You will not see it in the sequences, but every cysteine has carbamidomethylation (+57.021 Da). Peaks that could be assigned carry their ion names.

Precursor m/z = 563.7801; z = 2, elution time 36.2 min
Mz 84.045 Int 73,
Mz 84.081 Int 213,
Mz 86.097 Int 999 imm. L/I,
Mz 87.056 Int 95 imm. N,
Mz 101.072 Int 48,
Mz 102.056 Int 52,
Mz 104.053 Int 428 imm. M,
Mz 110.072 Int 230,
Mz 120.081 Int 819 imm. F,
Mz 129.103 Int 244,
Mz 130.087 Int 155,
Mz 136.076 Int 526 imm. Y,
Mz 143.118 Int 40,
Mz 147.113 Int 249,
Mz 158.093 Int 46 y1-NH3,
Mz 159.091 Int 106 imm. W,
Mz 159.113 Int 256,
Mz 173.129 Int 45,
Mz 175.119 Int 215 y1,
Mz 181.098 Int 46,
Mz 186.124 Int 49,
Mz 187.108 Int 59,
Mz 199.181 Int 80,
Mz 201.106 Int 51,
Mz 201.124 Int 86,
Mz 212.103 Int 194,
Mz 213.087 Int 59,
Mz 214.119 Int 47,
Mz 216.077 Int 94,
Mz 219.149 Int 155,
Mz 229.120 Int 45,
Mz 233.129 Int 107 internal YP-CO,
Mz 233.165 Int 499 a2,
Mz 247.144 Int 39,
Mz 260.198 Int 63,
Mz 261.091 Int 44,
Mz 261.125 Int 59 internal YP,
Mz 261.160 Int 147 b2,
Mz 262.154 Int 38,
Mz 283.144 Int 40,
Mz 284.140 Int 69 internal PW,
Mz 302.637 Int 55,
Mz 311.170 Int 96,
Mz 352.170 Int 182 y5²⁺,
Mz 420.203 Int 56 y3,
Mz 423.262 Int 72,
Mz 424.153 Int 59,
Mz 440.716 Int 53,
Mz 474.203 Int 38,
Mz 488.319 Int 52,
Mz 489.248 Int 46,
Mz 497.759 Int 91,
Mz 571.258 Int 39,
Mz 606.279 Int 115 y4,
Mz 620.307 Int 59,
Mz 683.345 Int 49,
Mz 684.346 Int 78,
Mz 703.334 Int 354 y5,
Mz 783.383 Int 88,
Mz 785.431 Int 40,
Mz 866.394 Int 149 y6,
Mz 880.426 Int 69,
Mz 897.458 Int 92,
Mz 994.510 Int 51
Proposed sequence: FIYPWMNR (near certain)
Modifications: none; Formula: C55H75N13O11S; Monoisotopic mass: 1125.5430 Da; Precursor error: +2.4 ppm; Explained intensity: 56%; Cleavages seen: 5 of 7; From protein: Large ribosomal subunit protein uL3m (EmuJ_000927800, A0A068YAQ1)

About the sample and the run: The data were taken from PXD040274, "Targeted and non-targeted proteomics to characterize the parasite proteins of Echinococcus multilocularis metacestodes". The sample was obtained from Echinococcus multilocularis. Sample conditions: material: metacestode vesicle tissue; method: nanoLC C18, Q Exactive, data-dependent label-free. Protease used: trypsin. Precursors were fragmented using HCD.